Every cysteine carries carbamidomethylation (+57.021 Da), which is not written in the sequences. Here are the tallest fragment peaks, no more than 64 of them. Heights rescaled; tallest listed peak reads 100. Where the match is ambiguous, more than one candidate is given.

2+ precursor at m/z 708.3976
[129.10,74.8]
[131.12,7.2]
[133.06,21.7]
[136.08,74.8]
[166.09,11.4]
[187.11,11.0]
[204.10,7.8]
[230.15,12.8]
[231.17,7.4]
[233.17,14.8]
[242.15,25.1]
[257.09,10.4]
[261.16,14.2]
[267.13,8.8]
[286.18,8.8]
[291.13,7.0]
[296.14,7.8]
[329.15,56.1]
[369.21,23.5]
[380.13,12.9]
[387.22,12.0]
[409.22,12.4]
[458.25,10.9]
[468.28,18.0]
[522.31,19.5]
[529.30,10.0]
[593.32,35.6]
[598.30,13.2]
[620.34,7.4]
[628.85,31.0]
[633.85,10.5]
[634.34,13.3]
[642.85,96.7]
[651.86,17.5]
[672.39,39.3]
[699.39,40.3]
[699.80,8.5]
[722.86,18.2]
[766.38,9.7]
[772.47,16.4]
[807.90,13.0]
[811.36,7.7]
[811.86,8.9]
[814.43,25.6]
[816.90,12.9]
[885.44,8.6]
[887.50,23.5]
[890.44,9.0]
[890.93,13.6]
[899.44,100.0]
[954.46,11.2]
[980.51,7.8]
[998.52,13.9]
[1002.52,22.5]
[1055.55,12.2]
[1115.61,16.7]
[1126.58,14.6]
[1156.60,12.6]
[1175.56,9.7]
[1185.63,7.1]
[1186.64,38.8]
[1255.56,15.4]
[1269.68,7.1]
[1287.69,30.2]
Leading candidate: KTALDDRKEGAVL
Confidence: very strong, 99%
Matched intensity: 31% | Bonds covered: 8 of 12 | Source protein: Sulfhydryl oxidase 1 (QSOX1, O00391) | Protein positions: 372-384 | Taxon: Homo sapiens | Observed mass: 1414.781 Da
Fragment annotation: 230.15 is b2; 231.17 is y2; 286.18 is int. TAL; 529.30 is b5; 593.32 is b11^2; 633.85 is b12-18^2; 634.34 is b12-17^2; 642.85 is b12^2; 699.39 is prec-18^2; 772.47 is y7; 887.50 is y8; 1002.52 is y9; 1115.61 is y10; 1185.63 is b11; 1186.64 is y11; 1269.68 is y12-18; 1287.69 is y12

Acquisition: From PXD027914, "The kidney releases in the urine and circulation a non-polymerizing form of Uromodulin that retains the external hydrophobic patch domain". Taxon: Homo sapiens. Conditions of this sample: method: Orbitrap Fusion Lumos, chymotrypsin digest, EThcD. Cleavage enzyme: chymotrypsin. Precursor fragmentation: HCD.